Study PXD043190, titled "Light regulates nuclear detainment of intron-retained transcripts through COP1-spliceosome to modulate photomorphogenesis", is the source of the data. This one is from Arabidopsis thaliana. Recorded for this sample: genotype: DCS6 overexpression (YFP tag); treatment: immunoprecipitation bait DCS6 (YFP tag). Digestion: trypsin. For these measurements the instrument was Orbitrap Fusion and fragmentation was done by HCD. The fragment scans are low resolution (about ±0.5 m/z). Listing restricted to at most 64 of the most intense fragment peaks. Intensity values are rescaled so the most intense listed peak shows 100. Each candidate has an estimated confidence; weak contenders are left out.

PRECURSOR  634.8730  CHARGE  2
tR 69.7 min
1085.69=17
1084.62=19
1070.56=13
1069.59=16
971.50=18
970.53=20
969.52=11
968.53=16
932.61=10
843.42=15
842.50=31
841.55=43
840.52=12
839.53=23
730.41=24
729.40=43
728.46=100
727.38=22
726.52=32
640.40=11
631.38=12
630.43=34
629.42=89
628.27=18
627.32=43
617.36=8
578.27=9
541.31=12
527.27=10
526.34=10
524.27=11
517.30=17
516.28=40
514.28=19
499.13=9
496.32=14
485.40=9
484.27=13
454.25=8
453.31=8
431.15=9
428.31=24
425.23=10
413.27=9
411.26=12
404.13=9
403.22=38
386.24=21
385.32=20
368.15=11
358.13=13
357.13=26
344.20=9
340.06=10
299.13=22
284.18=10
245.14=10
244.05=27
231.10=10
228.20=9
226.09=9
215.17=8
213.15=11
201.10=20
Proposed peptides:
1) ALNELVILPMR (firm, 99%)
Calculated monoisotopic mass: 1267.7322 Da
Matched intensity: 45%
Observed mass: 1267.731 Da
Residues the ladder does not order: A1-L2, P9-R11
Marked peaks:
728.46	y6
629.42	y5
841.55	y7
729.40	y6 iso1
516.28	y4
403.22	y3
630.43	y5 iso1
428.31	b4
299.13	b3
386.24	y3-NH3
970.53	y8
1084.62	y9
517.30	y4 iso1
411.26	b4-NH3
541.31	b5
524.27	b5-NH3
640.40	b6
404.13	y3 iso1